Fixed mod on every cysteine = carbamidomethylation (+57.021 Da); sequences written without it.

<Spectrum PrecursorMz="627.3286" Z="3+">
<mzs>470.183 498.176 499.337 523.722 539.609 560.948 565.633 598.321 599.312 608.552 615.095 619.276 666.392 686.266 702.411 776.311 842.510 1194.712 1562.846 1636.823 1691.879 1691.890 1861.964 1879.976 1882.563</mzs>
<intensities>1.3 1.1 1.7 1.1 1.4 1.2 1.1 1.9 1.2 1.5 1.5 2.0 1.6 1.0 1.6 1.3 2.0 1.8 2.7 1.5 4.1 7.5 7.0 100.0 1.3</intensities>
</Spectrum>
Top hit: STECAHPGVVEK[+86.0368]VRPK
Reliability: 35%
Next best: n/a
Neutral mass: 1878.964 Da
Assigned peaks: 499.34 y4, 842.51 y6, 1194.71 y10, 666.39 y11++, 1562.85 y13, 1691.89 y14, 598.32 y15+++, 686.27 b6, 1636.82 b14, 1879.98 precursor

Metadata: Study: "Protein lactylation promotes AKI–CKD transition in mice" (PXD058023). Organism of origin: Mus musculus. Conditions of this sample: material: kidney. Digestion of the proteins employed trypsin. These spectra were measured on timsTOF Pro. These are deconvoluted peaks, so an ion of higher charge, the precursor included, can appear at its 1+ m/z.